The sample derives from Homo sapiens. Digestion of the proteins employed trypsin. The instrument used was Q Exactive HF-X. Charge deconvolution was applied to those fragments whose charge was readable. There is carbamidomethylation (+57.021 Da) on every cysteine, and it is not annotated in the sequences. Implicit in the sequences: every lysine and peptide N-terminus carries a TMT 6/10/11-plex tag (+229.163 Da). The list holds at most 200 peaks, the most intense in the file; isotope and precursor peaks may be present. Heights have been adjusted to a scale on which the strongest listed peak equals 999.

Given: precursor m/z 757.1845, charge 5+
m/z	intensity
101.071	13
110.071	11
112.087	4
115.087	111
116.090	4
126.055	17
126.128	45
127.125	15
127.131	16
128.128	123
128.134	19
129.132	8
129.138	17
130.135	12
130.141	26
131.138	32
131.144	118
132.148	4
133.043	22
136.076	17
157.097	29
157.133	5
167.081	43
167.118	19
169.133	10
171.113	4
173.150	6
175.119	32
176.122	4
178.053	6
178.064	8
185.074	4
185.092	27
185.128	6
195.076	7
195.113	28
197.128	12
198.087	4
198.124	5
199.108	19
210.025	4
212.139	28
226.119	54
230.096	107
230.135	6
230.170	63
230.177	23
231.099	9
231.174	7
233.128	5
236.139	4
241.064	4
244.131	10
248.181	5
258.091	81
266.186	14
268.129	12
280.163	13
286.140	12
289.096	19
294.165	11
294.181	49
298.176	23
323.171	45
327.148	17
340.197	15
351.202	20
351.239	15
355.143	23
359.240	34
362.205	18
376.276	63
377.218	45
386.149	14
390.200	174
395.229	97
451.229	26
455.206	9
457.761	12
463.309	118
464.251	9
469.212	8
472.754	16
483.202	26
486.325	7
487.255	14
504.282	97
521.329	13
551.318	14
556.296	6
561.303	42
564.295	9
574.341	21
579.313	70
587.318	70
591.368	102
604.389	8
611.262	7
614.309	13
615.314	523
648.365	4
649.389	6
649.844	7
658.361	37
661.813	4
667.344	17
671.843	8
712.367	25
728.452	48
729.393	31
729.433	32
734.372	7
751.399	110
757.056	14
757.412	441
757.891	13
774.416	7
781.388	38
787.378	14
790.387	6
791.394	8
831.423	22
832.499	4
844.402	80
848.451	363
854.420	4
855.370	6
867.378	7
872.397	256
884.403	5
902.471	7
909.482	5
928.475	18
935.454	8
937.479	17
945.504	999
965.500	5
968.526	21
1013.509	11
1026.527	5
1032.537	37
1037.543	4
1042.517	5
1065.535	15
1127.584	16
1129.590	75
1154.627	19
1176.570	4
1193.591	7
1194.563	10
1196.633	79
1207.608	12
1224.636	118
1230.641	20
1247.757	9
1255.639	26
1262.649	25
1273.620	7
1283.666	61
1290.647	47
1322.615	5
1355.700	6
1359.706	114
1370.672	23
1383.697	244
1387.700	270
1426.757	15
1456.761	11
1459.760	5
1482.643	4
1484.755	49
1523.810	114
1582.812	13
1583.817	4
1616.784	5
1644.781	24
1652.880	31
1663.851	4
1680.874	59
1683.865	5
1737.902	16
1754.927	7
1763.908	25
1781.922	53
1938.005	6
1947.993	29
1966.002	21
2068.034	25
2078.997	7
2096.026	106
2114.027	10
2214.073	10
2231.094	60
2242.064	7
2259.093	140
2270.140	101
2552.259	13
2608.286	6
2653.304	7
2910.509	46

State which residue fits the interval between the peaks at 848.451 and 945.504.
The difference is 97.053, which corresponds to proline (P), residue mass 97.053.

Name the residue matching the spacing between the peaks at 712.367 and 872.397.
Gap of 160.030 observed, consistent with residue mass 160.031 for cysteine (C) with carbamidomethylation.

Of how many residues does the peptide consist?
26 amino acid residues.

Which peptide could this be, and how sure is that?
1) CPQPCPPQQCQQKYPPVTPSPPCQSK: 0.99

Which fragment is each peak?
101.07: Q immonium, 126.13: reporter, 127.13: reporter, 127.13: reporter, 128.13: reporter, 128.13: reporter, 129.13: reporter, 129.14: reporter, 130.14: reporter, 130.14: reporter, 131.14: reporter, 131.14: reporter, 132.15: reporter M+1, 133.04: C(cam) immonium, 136.08: Y immonium, 157.10: int(PS-CO), 167.08: int(PS-H2O), 167.12: int(PP-CO), 169.13: int(PV-CO), 171.11: int(TP-CO), 185.09: int(PS), 195.11: int(PP), 197.13: int(PV), 198.12: int(PQ-CO), 199.11: int(TP), 226.12: int(PQ), 230.10: int(PC-CO), 230.17: whole tag, 231.17: whole tag M+1, 258.09: int(PC), 268.13: int(TPS-H2O), 286.14: int(TPS), 289.10: int(QC), 294.18: int(PPV), 298.18: int(PVT), 323.17: int(PQP), 355.14: int(PCP), 362.21: a1, 376.28: y1, 386.15: int(QPC), 390.20: b1, 395.23: int(PPVT), 451.23: int(PPQQ), 463.31: y2, 464.25: y6-H2O++, 483.20: int(PQPC), 486.33: int(QK), 487.26: b2, 521.33: int(KY), 556.30: y8-H2O++, 574.34: y3-NH3, 579.31: int(PPVTPS), 587.32: a3, 591.37: y3, 611.26: int(PPQQC), 615.31: b3, 649.39: int(QKY), 712.37: b4, 734.37: y4-NH3, 751.40: y4, 774.42: int(CQQK), 831.42: y5-NH3, 844.40: a5, 848.45: y5, 855.37: b5-NH3, 872.40: b5, 928.48: y6-NH3, 945.50: y6, 1032.54: y7, 1129.59: y8, 1194.56: b8, 1230.64: y9, 1322.62: b9, 1426.76: y11, 1482.64: b10, 1523.81: y12, 2068.03: a13, 2079.00: b13-NH3, 2096.03: b13, 2231.09: a14, 2242.06: b14-NH3, 2259.09: b14, 2552.26: b17, 2653.30: b18, 2910.51: y21

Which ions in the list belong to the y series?
y1, y2, y3, y4, y5, y6, y7, y8, y9, y11, y12 and y21.

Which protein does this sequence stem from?
Small proline-rich protein 2A (SPRR2A, P35326), residues 41 to 66.

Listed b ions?
b1, b2, b3, b4, b5, b8, b9, b10, b13, b14, b17 and b18.

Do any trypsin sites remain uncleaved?
1, C-terminal to K13.